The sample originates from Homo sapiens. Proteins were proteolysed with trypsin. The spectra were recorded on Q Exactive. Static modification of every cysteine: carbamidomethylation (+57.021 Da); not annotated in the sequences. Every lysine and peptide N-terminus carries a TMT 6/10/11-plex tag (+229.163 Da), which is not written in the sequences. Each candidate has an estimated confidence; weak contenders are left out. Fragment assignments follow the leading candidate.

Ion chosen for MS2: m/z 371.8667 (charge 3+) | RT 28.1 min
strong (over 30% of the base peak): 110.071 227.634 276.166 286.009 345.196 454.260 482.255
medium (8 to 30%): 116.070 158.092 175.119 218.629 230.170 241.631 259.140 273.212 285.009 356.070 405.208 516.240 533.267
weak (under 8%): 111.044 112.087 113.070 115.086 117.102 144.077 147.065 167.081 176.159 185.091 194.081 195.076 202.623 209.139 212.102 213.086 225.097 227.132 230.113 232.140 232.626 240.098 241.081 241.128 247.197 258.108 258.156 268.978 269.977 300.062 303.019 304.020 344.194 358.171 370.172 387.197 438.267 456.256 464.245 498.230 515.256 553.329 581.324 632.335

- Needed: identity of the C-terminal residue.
  Residue: arginine (R).

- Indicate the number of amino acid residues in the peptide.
  The peptide is 7 residues long.

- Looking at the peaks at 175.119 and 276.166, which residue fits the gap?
  Delta = 101.047; match: threonine (T) (residue mass 101.048).

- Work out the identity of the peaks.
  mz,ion
175.119,y1 +R
276.166,y2 +T
405.208,y3 +E
533.267,y4 +Q
632.335,y5 +V
345.196,b1 +D
482.255,b2 +H
241.631,b2^2+
581.324,b3 +V
158.092,y1-NH3
258.156,y2-H2O
259.140,y2-NH3
387.197,y3-H2O
515.256,y4-H2O
516.240,y4-NH3
464.245,b2-H2O
232.626,b2-H2O^2+
454.260,a2
553.329,a3
230.113,QE-CO internal
240.098,QE-H2O internal
258.108,QE internal
110.071,imm(H)
112.087,imm(R-NH3)
230.170,cleaved tag

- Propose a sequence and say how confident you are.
  DHVQETR [very strong]

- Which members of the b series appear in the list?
  b1, b2 and b3.

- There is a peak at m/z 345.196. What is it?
  At m/z 345.196 the ion is b1, which denotes the first residue (D), charge 1+.